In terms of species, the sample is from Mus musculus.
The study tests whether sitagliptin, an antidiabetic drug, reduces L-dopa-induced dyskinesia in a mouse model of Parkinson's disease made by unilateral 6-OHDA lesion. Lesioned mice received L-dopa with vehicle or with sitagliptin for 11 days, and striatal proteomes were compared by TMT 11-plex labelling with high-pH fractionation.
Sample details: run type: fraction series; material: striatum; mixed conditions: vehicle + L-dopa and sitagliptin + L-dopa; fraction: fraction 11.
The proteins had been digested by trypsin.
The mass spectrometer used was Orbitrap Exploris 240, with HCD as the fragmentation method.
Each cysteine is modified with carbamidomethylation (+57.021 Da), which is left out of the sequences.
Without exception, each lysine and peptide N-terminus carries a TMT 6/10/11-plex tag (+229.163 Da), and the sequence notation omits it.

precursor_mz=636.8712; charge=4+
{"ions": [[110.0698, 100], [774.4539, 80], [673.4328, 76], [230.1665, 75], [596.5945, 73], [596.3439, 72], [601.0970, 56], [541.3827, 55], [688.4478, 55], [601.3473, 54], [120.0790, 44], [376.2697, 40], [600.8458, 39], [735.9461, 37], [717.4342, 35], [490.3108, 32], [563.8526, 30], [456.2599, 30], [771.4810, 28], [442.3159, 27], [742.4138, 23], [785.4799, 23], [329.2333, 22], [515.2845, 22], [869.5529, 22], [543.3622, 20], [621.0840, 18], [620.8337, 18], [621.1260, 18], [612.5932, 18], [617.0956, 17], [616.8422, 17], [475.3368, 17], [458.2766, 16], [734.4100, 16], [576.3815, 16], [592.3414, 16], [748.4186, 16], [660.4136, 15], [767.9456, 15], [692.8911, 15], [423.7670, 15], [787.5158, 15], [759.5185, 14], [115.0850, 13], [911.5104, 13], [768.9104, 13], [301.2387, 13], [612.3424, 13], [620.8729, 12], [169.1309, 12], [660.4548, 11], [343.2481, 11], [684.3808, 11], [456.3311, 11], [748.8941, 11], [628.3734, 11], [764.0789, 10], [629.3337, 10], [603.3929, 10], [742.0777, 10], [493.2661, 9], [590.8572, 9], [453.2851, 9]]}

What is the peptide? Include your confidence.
{"VLVFVM[+15.9949]GKEGVHGGGLNK": "very high, 99%"}

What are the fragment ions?
110.0698 is Imm-H, 120.0790 is Imm-F, 230.1665 is whole tag, 301.2387 is a1, 329.2333 is b1, 376.2697 is y1, 442.3159 is b2, 456.2599 is y7(2+), 490.3108 is y2, 541.3827 is b3, 603.3929 is y3, 620.8729 is precursor-CH4SO(4+), 621.1260 is precursor-CH4SO(4+) isotope, 660.4136 is y4, 660.4548 is a4, 688.4478 is b4, 717.4342 is y5, 759.5185 is a5, 767.9456 is b10(2+), 774.4539 is y6, 787.5158 is b5, 911.5104 is y7

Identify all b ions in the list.
b1, b2, b3, b4, b5 and b10.

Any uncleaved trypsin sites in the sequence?
Yes, 1: after K8.

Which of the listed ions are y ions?
y1, y2, y3, y4, y5, y6 and y7.